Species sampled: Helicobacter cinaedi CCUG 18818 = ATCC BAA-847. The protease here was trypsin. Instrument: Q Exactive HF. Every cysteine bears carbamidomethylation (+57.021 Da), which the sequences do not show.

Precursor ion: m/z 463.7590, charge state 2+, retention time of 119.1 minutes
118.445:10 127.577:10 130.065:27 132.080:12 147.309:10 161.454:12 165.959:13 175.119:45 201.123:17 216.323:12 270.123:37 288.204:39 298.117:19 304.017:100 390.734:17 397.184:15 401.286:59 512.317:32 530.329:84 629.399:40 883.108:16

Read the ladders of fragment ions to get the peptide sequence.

Precursor m/z 463.7590, charge 2+, neutral mass 925.503 Da.

y-ion series, C-terminus onward, starting at 19.018 (water plus a proton):
y1 175.119: +156.101 = R
y2 288.204: +113.085 = L/I
y3 401.286: +113.082 = L/I
y4 530.329: +129.043 = E
y5 629.399: +99.070 = V
Going from the last y ion to the whole peptide (MH+): 297.11 = an open gap

b-ion series, N-terminus onward, starting at 1.007 (a proton):
b 298.117: +297.110 = an open gap
b 397.184: +99.067 = V

Sequence with mass gaps: {297.110}VELLR. Read L as L or I.

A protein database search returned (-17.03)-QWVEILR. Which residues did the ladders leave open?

Gap 297.110 -> (-17.03)-QW (297.111)
Its calculated mass is 925.502 Da, and the precursor gives 925.503.

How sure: 99%
Assignments: y1 = 175.119, y2 = 288.204, y3 = 401.286, y4 = 530.329, y5 = 629.399, b2 = 298.117, b3 = 397.184, y4-H2O = 512.317, a2 = 270.123